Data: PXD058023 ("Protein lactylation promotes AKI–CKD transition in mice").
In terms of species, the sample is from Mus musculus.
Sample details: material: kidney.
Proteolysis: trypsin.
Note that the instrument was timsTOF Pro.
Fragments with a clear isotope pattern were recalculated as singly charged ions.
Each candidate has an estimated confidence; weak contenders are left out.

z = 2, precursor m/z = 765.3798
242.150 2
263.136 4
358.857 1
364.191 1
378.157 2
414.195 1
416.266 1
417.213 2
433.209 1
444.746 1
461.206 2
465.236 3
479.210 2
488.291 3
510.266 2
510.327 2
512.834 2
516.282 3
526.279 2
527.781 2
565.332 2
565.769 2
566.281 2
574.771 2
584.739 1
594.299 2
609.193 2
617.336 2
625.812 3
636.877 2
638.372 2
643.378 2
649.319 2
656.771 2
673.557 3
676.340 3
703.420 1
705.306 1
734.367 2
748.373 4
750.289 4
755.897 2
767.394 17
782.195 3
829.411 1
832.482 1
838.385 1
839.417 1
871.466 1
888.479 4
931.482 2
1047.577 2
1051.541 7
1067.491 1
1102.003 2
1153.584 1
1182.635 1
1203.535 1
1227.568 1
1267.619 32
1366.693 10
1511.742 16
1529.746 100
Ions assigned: 416.27: y3 +LQR, 888.48: y6 +K(hib)EE, 444.75: y6++, 1051.54: y7 +Y, 526.28: y7++, 1267.62: y9 +DT, 1366.69: y10 +V, 263.14: b2 +YV, 479.21: b4 +DT, 1227.57: b9, 871.47: y6-NH3, 461.21: b4-H2O, 838.39: b6-H2O, 1529.75: prec
Candidate: YVDTYK(hib)EELQR 0.90
Matched intensity: 57%; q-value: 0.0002; Protein: Torsin-3A (Tor3a, Q9ER38); Species: Mus musculus; Precursor neutral mass: 1528.745 Da; Stretches of unproven order: D3-T4, K6-E8, Q10-R11